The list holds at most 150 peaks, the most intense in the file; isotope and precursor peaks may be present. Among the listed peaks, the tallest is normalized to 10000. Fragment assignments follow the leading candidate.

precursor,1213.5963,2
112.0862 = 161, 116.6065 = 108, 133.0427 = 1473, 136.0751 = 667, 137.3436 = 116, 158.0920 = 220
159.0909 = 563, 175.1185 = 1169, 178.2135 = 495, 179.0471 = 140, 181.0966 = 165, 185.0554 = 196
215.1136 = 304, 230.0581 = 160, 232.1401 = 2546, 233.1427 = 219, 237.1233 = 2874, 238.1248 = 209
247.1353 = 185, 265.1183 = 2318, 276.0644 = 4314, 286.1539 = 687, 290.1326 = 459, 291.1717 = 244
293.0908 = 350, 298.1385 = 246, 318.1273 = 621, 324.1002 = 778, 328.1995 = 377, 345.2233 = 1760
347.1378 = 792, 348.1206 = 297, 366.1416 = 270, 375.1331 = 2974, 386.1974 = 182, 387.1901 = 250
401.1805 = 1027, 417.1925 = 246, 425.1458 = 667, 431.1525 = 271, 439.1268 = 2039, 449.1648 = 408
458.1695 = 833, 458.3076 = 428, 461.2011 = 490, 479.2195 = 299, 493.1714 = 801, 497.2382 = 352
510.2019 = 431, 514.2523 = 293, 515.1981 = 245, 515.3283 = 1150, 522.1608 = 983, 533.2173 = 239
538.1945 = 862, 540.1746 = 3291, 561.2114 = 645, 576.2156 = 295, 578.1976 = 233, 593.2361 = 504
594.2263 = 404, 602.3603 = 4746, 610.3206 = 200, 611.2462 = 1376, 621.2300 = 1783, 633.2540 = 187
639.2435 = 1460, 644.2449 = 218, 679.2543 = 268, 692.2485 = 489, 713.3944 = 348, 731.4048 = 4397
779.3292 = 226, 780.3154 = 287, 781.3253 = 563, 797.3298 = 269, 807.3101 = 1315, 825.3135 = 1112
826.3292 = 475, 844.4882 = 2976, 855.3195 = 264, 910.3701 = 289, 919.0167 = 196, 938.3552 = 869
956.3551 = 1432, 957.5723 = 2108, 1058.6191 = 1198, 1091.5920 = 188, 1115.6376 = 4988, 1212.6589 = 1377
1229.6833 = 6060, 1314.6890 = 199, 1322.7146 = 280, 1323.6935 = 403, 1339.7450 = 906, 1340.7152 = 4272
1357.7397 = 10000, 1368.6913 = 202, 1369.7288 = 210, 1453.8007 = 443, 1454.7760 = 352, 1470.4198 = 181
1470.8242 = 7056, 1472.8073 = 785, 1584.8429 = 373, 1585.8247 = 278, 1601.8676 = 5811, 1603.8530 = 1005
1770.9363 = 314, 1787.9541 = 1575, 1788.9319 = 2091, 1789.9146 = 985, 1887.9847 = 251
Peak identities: 175.1185 y1 +R | 232.1401 y2 +G | 345.2233 y3 +I | 458.3076 y4 +I | 515.3283 y5 +G | 602.3603 y6 +S | 731.4048 y7 +E | 844.4882 y8 +I | 957.5723 y9 +L | 1058.6191 y10 +T | 1115.6376 y11 +G | 1229.6833 y12 +N | 1357.7397 y13 +Q | 1470.8242 y14 +I | 1601.8676 y15 +M | 1787.9541 y16 +W | 265.1183 b2 +TY | 425.1458 b3 +C(+57.02) | 540.1746 b4 +D | 639.2435 b5 +V | 956.3551 b7 +WM | 158.0920 y1-NH3 | 215.1136 y2-NH3 | 328.1995 y3-NH3 | 713.3944 y7-H2O | 1340.7152 y13-NH3 | 1453.8007 y14-NH3 | 1584.8429 y15-NH3 | 522.1608 b4-H2O | 621.2300 b5-H2O | 807.3101 b6-H2O | 938.3552 b7-H2O | 237.1233 a2 | 611.2462 a5 | 276.0644 internal-C(+57.02)D | 286.1539 internal-VW | 290.1326 internal-WM-CO | 318.1273 internal-WM | 324.1002 internal-YC(+57.02) | 375.1331 internal-C(+57.02)DV | 401.1805 internal-DVW | 417.1925 internal-VWM | 439.1268 internal-YC(+57.02)D | 538.1945 internal-YC(+57.02)DV | 561.2114 internal-C(+57.02)DVW | 112.0862 Imm-R-NH3 | 133.0427 Imm-C(cam) | 136.0751 Imm-Y | 159.0909 Imm-W | 233.1427 y2 M+1 | 238.1248 a2 M+1
Rank 1: TYC(+57.02)DVWMIQNGTLIESGIIGR - very high, 99%
Chemical formula: C106H168N28O33S2
Calculated mass: 2425.1770 Da
Cleavages seen: 19 of 20
Neutral mass: 2425.178 Da

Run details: Proteins were subjected to digestion with trypsin. Which instrument? Orbitrap Fusion Lumos.